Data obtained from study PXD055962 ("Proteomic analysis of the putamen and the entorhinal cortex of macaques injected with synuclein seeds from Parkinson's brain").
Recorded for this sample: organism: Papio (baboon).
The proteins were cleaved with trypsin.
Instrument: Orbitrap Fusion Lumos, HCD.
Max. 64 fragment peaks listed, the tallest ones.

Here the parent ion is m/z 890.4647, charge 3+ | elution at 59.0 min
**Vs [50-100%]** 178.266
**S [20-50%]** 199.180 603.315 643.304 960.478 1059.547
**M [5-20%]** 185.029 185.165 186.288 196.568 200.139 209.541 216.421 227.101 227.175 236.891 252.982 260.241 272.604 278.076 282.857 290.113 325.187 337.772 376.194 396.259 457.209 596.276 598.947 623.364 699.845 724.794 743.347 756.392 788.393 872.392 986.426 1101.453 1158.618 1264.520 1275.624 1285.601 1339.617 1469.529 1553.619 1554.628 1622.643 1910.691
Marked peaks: 603.315 = y5, 788.393 = y7 +GQ, 960.478 = y9 +AT, 1059.547 = y10 +V, 1158.618 = y11 +V, 643.304 = b6, 1285.601 = b12, 699.845 = b13^2 +I, 756.392 = b14^2 +L, 457.209 = PEMV internal
Suggested sequence: TANLNEEVNKGDILVVATGQPEMVK
Estimated confidence: fairly high
PTMs: none; Error: -0.7 ppm; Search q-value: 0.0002; Measured neutral mass: 2668.372 Da